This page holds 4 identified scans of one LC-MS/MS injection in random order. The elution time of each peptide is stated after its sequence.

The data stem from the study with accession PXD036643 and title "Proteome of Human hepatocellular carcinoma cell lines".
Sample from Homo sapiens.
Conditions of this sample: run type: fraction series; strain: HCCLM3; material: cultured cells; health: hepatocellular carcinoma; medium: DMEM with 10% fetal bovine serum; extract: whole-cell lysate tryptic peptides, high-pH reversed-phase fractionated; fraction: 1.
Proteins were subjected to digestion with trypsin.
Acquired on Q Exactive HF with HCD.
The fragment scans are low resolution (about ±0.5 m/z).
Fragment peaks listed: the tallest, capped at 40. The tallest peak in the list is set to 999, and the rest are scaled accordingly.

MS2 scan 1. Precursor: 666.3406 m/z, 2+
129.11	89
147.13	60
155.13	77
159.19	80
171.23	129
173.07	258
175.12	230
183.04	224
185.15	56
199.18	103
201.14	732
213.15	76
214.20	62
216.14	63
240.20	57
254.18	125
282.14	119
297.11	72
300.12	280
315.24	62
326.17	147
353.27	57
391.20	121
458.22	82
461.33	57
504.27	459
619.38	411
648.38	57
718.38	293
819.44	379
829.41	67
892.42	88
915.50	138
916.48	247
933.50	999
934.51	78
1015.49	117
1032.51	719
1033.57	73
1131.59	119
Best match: EAVVNTVDISER, confident, 99%
What each peak is:
129.11	89	?
147.13	60	?
155.13	77	?
159.19	80	?
171.23	129	?
173.07	258	a2
175.12	230	y1
183.04	224	b2-18
185.15	56	?
199.18	103	?
201.14	732	b2
213.15	76	?
214.20	62	?
216.14	63	?
240.20	57	?
254.18	125	?
282.14	119	b3-18
297.11	72	?
300.12	280	b3
315.24	62	?
326.17	147	?
353.27	57	?
391.20	121	y3
458.22	82	y8-18^2
461.33	57	?
504.27	459	y4
619.38	411	y5
648.38	57	?
718.38	293	y6
819.44	379	y7
829.41	67	?
892.42	88	?
915.50	138	y8-18
916.48	247	y8-17
933.50	999	y8
934.51	78	y8+i
1015.49	117	y9-17
1032.51	719	y9
1033.57	73	y9+i
1131.59	119	y10
Recorded at 38.5 min

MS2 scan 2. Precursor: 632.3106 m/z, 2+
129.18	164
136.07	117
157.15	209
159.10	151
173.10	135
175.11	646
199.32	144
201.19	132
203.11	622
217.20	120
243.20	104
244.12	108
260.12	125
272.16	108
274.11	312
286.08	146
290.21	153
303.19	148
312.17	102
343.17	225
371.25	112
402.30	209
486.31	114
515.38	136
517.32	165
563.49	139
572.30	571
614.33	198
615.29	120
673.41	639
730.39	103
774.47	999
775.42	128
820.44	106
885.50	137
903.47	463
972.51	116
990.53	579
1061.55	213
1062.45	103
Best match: SDASETTGLVQR, confident, 99%
What each peak is:
129.18	164	?
136.07	117	?
157.15	209	y1-18
159.10	151	?
173.10	135	?
175.11	646	y1 or a2
199.32	144	?
201.19	132	?
203.11	622	b2
217.20	120	?
243.20	104	?
244.12	108	?
260.12	125	?
272.16	108	?
274.11	312	b3
286.08	146	y2-17
290.21	153	?
303.19	148	y2
312.17	102	?
343.17	225	b4-18
371.25	112	?
402.30	209	y3
486.31	114	?
515.38	136	y4
517.32	165	?
563.49	139	?
572.30	571	y5
614.33	198	?
615.29	120	?
673.41	639	y6
730.39	103	?
774.47	999	y7
775.42	128	y7+i
820.44	106	?
885.50	137	y8-18
903.47	463	y8
972.51	116	y9-18
990.53	579	y9
1061.55	213	y10
1062.45	103	y10+i
Recorded at 25.9 min

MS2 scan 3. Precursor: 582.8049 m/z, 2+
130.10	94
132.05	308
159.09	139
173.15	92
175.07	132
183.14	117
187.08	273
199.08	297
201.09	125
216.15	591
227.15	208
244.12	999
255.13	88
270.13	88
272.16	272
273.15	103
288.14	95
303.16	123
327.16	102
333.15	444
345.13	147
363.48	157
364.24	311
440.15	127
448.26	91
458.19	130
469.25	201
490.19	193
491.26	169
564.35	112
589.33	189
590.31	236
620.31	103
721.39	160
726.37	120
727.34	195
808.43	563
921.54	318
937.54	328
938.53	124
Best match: GWISTSSIWK, confident, 99%
What each peak is:
130.10	94	y1-17
132.05	308	?
159.09	139	immonium W
173.15	92	?
175.07	132	?
183.14	117	?
187.08	273	?
199.08	297	?
201.09	125	?
216.15	591	a2
227.15	208	?
244.12	999	b2
255.13	88	?
270.13	88	?
272.16	272	?
273.15	103	?
288.14	95	?
303.16	123	?
327.16	102	?
333.15	444	y2
345.13	147	?
363.48	157	?
364.24	311	?
440.15	127	?
448.26	91	?
458.19	130	?
469.25	201	?
490.19	193	?
491.26	169	?
564.35	112	?
589.33	189	?
590.31	236	?
620.31	103	y5
721.39	160	y6
726.37	120	?
727.34	195	?
808.43	563	y7
921.54	318	y8
937.54	328	?
938.53	124	?
Recorded at 62.2 min

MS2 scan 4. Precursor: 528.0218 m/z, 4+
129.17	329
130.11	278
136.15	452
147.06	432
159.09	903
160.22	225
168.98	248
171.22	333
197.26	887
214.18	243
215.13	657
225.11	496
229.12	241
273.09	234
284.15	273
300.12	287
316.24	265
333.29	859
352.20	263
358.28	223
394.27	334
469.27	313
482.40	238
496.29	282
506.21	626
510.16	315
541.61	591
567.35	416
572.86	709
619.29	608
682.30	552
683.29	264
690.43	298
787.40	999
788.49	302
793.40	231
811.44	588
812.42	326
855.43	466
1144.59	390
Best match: VNWSHVNKPPYPALGGNMK, confident, 99%
What each peak is:
129.17	329	y1-18
130.11	278	?
136.15	452	immonium Y
147.06	432	y1
159.09	903	immonium W
160.22	225	?
168.98	248	?
171.22	333	?
197.26	887	?
214.18	243	b2
215.13	657	?
225.11	496	y4^2
229.12	241	?
273.09	234	?
284.15	273	?
300.12	287	?
316.24	265	?
333.29	859	?
352.20	263	?
358.28	223	?
394.27	334	y8^2
469.27	313	?
482.40	238	?
496.29	282	y14^3
506.21	626	y5
510.16	315	?
541.61	591	y15^3
567.35	416	?
572.86	709	y11^2
619.29	608	y6
682.30	552	?
683.29	264	?
690.43	298	y7
787.40	999	y8
788.49	302	y8+i
793.40	231	b14-18^2
811.44	588	?
812.42	326	?
855.43	466	y16^2
1144.59	390	y11
Recorded at 44.4 min